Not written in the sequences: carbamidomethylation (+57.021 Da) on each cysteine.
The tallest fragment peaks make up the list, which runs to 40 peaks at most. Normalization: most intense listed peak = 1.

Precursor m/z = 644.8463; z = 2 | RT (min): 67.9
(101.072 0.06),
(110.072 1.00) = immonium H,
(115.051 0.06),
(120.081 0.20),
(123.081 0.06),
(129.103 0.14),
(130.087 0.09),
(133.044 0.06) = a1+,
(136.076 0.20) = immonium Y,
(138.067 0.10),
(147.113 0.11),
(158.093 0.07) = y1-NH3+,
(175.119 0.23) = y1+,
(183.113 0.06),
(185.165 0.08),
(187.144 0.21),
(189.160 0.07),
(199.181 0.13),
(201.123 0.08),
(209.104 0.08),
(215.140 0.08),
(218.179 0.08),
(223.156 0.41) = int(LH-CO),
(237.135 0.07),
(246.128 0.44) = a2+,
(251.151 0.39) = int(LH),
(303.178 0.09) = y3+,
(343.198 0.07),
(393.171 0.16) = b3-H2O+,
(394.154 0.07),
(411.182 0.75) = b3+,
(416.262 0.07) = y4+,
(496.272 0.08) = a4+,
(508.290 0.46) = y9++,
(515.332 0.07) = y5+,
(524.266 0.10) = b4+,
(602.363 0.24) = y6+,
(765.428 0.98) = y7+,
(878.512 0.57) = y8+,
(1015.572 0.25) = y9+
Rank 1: CLHIYSVLGAR
Assignment confidence: very high, 99%
Other possibilities: nothing close
PTMs: only the fixed ones | Intensity explained: 78% | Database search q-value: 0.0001 | Taxon: Homo sapiens | Order not shown by the fragments: C1-L2, G9-A10

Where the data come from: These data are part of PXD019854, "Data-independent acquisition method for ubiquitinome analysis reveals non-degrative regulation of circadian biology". The sample under study is from Homo sapiens. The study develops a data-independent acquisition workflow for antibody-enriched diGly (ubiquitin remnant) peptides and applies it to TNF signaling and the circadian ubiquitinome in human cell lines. Sample details: strain: U2OS; material: cells; treatment: MG132 (proteasome inhibitor); dose: 10 µM; time: 4 h; medium: DMEM with 10% fetal bovine serum; extract: diGly (K-ε-GG) antibody enrichment; fraction: pool P1. Protease for the digest: trypsin. The fragmentation method was HCD, and the measurements were made on Q Exactive.